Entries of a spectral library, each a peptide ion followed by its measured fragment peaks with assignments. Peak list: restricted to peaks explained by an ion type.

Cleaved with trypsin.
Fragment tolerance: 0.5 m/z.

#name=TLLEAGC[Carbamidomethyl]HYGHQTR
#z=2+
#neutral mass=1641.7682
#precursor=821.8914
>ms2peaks
761.38: I = 100 = y6
593.98: I = 95 = y10^2+
714.88: I = 81 = y12^2+
598.29: I = 81 = y5
812.84: I = 78 = parent-H2O^2+
898.48: I = 73 = y7
1115.58: I = 72 = y9
1186.70: I = 53 = y10
541.20: I = 46 = y4
882.62: I = 44 = b8
1045.51: I = 35 = b9
658.46: I = 34 = y11^2+
1116.75: I = 33 = y9 isotope
762.50: I = 32 = y6 isotope
404.41: I = 26 = y3
1239.70: I = 20 = b11
585.51: I = 20 = b6
899.64: I = 17 = y7 isotope
599.48: I = 17 = y5 isotope
1187.88: I = 14 = y10 isotope
1046.33: I = 12 = b9 isotope
Est. probability: 0.99